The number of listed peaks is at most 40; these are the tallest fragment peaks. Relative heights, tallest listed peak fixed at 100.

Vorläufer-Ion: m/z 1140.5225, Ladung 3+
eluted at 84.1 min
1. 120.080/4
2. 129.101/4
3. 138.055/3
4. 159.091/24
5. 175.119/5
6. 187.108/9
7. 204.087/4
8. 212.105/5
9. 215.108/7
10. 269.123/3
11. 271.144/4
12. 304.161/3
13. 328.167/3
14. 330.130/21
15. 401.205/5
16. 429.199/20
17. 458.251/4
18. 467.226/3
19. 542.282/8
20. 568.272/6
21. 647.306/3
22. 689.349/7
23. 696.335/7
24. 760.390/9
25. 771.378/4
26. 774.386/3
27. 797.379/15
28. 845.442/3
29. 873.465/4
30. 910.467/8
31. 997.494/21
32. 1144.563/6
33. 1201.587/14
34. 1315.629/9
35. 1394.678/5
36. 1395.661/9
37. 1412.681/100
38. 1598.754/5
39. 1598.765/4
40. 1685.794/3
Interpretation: DVDVIFALDNSADTEESWPNGFSLTQTYER
ID confidence: confident
Lower-ranked matches: none in contention
Mods: none
Precursor mass error: -0.6 ppm
Intensity explained: 88%
Bond coverage: 20 of 29
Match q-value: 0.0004
Measured neutral mass: 3418.546 Da
Order taken from the database: D1-D3, D9-E16
Ion assignments:
| m/z | ion |
|---|---|
| 120.080 | imm(F) |
| 159.091 | imm(W) |
| 175.119 | y1 |
| 187.108 | a2 |
| 212.105 | PN internal |
| 269.123 | PNG internal |
| 304.161 | y2 |
| 330.130 | b3 |
| 401.205 | a4 |
| 429.199 | b4 |
| 467.226 | y3 |
| 542.282 | b5 |
| 568.272 | y4 |
| 689.349 | b6 |
| 696.335 | y5 |
| 760.390 | b7 |
| 797.379 | y6 |
| 873.465 | b8 |
| 910.467 | y7 |
| 997.494 | y8 |
| 1144.563 | y9 |
| 1201.587 | y10 |
| 1315.629 | y11 |
| 1394.678 | y12-H2O |
| 1395.661 | y12-NH3 |
| 1412.681 | y12 |
| 1598.754 | y13 |
| 1685.794 | y14 |

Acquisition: The proteins were cleaved with trypsin.